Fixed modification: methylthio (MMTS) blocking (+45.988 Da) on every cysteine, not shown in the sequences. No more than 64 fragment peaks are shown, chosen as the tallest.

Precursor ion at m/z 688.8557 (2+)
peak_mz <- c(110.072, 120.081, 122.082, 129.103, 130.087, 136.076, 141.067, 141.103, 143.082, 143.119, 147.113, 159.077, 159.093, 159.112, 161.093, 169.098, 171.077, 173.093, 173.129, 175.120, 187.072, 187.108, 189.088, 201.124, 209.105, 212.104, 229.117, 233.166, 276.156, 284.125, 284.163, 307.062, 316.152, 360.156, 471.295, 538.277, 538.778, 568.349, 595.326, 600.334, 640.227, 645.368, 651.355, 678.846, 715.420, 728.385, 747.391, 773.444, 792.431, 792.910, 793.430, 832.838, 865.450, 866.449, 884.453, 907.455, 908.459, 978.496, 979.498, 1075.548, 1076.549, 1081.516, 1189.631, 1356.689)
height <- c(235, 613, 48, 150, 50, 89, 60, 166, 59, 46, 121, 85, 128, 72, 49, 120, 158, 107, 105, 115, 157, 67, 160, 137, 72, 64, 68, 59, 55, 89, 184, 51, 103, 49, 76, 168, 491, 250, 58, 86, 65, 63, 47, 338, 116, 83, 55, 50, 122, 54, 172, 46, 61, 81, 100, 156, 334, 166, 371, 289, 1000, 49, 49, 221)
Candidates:
1) STLPADFEEVLR, confident, 99%
PTMs: none
Elemental formula: C61H97N15O21
Calculated monoisotopic mass: 1375.6983 Da
Precursor error: -1.1 ppm
Matched intensity: 25%
Backbone bonds with an ion: 6 of 11
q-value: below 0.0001
Organism: Saccharomyces cerevisiae
Measured neutral mass: 1375.697 Da
Stretches of unproven order: S1-T2, F7-L11
Labelled peaks:
immonium F 120.081
a2 161.093
b2-H2O 171.077
y1 175.120
b2 189.088
int(PAD) 284.125
b3-H2O 284.163
y9++ 538.277
y6 792.431
y7 907.455
y8 978.496
y9 1075.548

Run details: Sample organism: Saccharomyces cerevisiae. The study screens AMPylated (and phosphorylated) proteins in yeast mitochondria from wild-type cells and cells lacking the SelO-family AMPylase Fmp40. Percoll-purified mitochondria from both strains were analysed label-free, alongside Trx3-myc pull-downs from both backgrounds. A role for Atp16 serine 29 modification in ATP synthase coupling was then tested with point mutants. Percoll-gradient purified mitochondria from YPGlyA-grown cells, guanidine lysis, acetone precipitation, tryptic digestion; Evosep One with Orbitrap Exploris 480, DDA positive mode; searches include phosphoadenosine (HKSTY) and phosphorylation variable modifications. Experimental condition: material: mitochondria; method: Orbitrap Exploris 480, DDA positive mode. Digestion protease: trypsin.